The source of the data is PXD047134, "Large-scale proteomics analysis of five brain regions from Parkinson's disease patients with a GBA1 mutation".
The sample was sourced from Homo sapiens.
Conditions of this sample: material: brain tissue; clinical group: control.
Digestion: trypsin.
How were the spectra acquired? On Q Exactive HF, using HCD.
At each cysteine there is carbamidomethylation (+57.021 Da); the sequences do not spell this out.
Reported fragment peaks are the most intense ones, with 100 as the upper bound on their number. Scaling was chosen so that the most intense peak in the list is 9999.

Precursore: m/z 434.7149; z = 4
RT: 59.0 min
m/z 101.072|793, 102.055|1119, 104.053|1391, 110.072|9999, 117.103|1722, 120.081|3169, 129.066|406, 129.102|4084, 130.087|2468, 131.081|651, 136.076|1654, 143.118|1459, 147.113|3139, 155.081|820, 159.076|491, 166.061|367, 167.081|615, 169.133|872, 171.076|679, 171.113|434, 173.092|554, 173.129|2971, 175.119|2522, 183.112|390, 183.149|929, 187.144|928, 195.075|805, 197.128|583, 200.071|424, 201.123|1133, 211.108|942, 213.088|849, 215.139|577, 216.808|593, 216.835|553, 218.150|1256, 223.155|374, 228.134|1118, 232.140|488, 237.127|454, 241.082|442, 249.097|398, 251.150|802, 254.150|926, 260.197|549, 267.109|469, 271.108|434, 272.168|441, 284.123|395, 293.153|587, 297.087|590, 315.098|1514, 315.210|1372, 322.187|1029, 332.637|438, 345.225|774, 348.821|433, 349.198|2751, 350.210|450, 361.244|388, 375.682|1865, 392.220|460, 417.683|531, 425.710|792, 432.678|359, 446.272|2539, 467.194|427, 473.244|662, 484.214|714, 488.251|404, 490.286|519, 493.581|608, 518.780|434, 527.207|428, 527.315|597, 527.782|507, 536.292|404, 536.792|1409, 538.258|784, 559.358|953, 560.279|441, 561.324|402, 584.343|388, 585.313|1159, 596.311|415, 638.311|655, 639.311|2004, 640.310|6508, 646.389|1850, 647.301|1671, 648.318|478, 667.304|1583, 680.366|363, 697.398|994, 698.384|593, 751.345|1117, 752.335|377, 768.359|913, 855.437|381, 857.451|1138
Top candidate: QESAEHEAAHSLTLGR (99%)
Chemical formula: C71H114N24O27 | Matched intensity: 23% | Bond coverage: 10 of 15 | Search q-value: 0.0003 | Protein match: Spectrin beta chain, non-erythrocytic 4 (SPTBN4, Q9H254) | Species: Homo sapiens | Neutral mass: 1734.830 Da | Order not shown by the fragments: Q1-E2, S3-E5, E7-A9
Labelled peaks: 175.119 is y1; 232.140 is y2; 345.225 is y3; 446.272 is y4; 559.358 is y5; 646.389 is y6; 392.220 is y7²⁺; 527.782 is y10²⁺; 596.311 is y11²⁺; 493.581 is y14³⁺; 518.780 is y10-H2O²⁺; 241.082 is b2-NH3; 527.207 is b5-H2O; 332.637 is b6-H2O²⁺; 432.678 is b8-H2O²⁺; 101.072 is a1; 102.055 is Imm-E; 110.072 is Imm-H